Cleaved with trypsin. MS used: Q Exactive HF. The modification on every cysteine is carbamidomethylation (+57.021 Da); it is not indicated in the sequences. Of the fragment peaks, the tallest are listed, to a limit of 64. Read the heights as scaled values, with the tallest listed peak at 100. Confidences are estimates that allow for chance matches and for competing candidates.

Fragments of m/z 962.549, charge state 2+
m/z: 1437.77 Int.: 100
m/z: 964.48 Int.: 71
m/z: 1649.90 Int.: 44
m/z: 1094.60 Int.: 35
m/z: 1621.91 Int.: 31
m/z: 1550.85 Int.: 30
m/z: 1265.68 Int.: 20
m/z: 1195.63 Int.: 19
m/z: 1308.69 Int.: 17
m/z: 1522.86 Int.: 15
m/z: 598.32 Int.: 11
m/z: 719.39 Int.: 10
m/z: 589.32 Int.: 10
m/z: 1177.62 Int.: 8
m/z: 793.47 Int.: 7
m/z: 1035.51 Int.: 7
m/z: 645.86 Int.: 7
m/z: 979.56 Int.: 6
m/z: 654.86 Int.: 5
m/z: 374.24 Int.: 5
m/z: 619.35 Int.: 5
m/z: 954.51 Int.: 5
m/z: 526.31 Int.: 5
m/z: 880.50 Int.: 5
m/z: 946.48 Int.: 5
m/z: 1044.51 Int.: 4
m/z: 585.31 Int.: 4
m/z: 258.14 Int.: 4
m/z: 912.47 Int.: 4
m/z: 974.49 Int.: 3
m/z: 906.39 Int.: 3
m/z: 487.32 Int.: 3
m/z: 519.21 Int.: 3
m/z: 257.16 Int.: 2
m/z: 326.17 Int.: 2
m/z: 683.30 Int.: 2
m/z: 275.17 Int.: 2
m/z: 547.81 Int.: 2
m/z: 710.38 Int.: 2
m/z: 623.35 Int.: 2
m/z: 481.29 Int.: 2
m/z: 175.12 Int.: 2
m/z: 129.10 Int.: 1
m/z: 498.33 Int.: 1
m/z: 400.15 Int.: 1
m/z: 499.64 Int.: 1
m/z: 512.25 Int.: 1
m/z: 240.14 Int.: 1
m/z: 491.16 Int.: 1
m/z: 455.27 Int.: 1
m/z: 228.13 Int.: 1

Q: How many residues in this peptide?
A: The peptide has 18 residues.

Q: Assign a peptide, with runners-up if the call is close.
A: RIANAPGLSVDTLEIVQK
Assignment confidence: secure, 99%

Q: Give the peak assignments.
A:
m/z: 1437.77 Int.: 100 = b14
m/z: 964.48 Int.: 71 = ?
m/z: 1649.90 Int.: 44 = b16
m/z: 1094.60 Int.: 35 = b11
m/z: 1621.91 Int.: 31 = ?
m/z: 1550.85 Int.: 30 = b15
m/z: 1265.68 Int.: 20 = ?
m/z: 1195.63 Int.: 19 = b12
m/z: 1308.69 Int.: 17 = ?
m/z: 1522.86 Int.: 15 = a15
m/z: 598.32 Int.: 11 = b12++
m/z: 719.39 Int.: 10 = b14++
m/z: 589.32 Int.: 10 = b12-H2O++
m/z: 1177.62 Int.: 8 = b12-H2O
m/z: 793.47 Int.: 7 = b8
m/z: 1035.51 Int.: 7 = ?
m/z: 645.86 Int.: 7 = b13-H2O++
m/z: 979.56 Int.: 6 = b10
m/z: 654.86 Int.: 5 = b13++
m/z: 374.24 Int.: 5 = y3
m/z: 619.35 Int.: 5 = ?
m/z: 954.51 Int.: 5 = ?
m/z: 526.31 Int.: 5 = b5
m/z: 880.50 Int.: 5 = b9
m/z: 946.48 Int.: 5 = ?
m/z: 1044.51 Int.: 4 = ?
m/z: 585.31 Int.: 4 = ?
m/z: 258.14 Int.: 4 = y2-NH3
m/z: 912.47 Int.: 4 = ?
m/z: 974.49 Int.: 3 = ?
m/z: 906.39 Int.: 3 = ?
m/z: 487.32 Int.: 3 = y4
m/z: 519.21 Int.: 3 = ?
m/z: 257.16 Int.: 2 = y2-H2O
m/z: 326.17 Int.: 2 = ?
m/z: 683.30 Int.: 2 = ?
m/z: 275.17 Int.: 2 = y2
m/z: 547.81 Int.: 2 = b11++
m/z: 710.38 Int.: 2 = b14-H2O++
m/z: 623.35 Int.: 2 = ?
m/z: 481.29 Int.: 2 = b10-H2O++
m/z: 175.12 Int.: 2 = ?
m/z: 129.10 Int.: 1 = y1-H2O
m/z: 498.33 Int.: 1 = ?
m/z: 400.15 Int.: 1 = ?
m/z: 499.64 Int.: 1 = ?
m/z: 512.25 Int.: 1 = ?
m/z: 240.14 Int.: 1 = ?
m/z: 491.16 Int.: 1 = ?
m/z: 455.27 Int.: 1 = b4
m/z: 228.13 Int.: 1 = internal VQ

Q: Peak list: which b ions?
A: b4, b5, b8, b9, b10, b11, b12, b13, b14, b15 and b16.

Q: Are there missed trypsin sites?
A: Missed cleavages: 1; C-terminal to R1.

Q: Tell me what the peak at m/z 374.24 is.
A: The peak at m/z 374.24 is y3: the last 3 residues (VQK), charge 1+.